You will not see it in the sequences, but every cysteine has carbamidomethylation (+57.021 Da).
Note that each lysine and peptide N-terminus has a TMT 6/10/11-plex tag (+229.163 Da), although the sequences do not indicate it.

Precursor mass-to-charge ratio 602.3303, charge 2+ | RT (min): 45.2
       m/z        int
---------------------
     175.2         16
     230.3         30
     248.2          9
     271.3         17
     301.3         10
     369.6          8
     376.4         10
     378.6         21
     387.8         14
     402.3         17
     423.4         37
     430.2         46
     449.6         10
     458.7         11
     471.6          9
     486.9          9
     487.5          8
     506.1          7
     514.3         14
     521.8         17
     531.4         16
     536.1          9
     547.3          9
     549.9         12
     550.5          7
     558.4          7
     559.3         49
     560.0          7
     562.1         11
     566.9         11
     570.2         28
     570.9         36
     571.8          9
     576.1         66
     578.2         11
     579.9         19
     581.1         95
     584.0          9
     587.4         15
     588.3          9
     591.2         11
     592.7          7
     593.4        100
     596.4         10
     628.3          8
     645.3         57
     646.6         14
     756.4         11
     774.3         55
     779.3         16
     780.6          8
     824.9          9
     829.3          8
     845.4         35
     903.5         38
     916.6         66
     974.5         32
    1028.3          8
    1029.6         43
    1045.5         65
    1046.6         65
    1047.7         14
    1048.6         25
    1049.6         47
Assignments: {"y(1)": 175.2, "b(1)": 301.3, "y(7)++": 387.8, "a(2)": 402.3, "y(4) or b(2)": 430.2, "a(3)": 531.4, "y(5)": 558.4, "b(3)": 559.3, "p-H2O++": 593.4, "b(4)-H2O or y(6)-NH3": 628.3, "y(6)": 645.3, "b(5)-H2O or y(7)-H2O": 756.4, "y(7) or b(5)": 774.3, "b(6)": 845.4, "y(8)": 903.5, "b(7)": 916.6, "b(8)": 1029.6}
Best match: AEESQAALR
Estimated probability: 99%
Mods: only the fixed ones; Formula: C47[13C]4H87N14[15N]O18; Monoisotopic mass: 1202.6458 Da; Explained intensity: 39%; Bonds covered: 7 of 8; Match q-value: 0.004; From protein: Uncharacterized protein (PAPYR_1425, A0ABQ8USX0); Protein positions: 266-274; Neutral mass: 1202.646 Da; Peptide ends: one end was not made by the enzyme; Order not shown by the fragments: Q5-A6

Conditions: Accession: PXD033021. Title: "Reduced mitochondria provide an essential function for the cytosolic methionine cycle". The analysed material came from Paratrimastix pyriformis. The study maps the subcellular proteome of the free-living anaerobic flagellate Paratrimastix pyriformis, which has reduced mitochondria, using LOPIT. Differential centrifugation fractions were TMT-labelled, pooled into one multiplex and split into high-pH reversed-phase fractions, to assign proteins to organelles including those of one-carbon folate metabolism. Recorded for this sample: material: cells; tmt channels: differential centrifugation subcellular fractions (LOPIT). Enzyme: trypsin. Measured on Orbitrap Fusion (CID). Low-resolution MS/MS; allow 0.5 m/z on fragment masses.